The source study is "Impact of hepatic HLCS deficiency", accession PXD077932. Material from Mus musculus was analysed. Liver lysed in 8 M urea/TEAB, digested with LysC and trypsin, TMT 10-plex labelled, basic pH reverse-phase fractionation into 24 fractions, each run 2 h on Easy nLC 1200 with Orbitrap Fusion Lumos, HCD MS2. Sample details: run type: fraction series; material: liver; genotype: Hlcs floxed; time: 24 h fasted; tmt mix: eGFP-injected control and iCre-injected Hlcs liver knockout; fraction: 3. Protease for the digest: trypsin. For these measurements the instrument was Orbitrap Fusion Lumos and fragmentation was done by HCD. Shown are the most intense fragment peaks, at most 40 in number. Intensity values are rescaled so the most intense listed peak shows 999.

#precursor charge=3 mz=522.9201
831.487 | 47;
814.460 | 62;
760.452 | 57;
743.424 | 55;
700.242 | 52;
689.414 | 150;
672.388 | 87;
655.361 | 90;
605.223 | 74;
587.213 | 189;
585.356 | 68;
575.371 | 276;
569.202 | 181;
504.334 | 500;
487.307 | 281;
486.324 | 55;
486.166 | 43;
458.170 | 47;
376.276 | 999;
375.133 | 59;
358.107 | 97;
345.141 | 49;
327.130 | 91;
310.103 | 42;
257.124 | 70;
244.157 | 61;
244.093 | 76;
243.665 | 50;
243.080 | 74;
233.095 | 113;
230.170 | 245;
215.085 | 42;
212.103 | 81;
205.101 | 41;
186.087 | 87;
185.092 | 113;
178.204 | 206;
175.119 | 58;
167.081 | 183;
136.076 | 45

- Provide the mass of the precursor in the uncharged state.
  Subtract 1.00728 from the m/z and multiply the result by 3: 1565.738 Da.

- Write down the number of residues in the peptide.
  Residue count: 12.

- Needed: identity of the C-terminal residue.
  K = lysine.

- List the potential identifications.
  EMDQTMAANAQK[+229.1629]
Est. probability: 99%

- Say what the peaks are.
  186.087 = int(AN), 230.170 = intact tag, 233.095 = a(2), 243.080 = b(2)-H2O, 244.093 = int(DQ), 244.157 = y(2)-NH3 2+, 257.124 = int(AAN), 327.130 = int(DQT-H2O), 345.141 = int(DQT), 358.107 = b(3)-H2O, 375.133 = int(MDQ), 376.276 = y(1), 486.166 = b(4)-H2O, 486.324 = y(2)-H2O, 487.307 = y(2)-NH3, 504.334 = y(2), 575.371 = y(3), 587.213 = b(5)-H2O, 605.223 = b(5), 672.388 = y(4)-NH3, 689.414 = y(4), 743.424 = y(5)-NH3, 760.452 = y(5), 814.460 = y(6)-NH3, 831.487 = y(6)

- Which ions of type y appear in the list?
  y1, y2, y3, y4, y5 and y6.

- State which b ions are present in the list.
  b5.

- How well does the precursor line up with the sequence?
  m/z calculated: 522.9200. Resulting error: +0.3 ppm.

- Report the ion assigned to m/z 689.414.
  The peak at m/z 689.414 comes from y(4), that is, the last 4 residues (NAQK), charge 1+.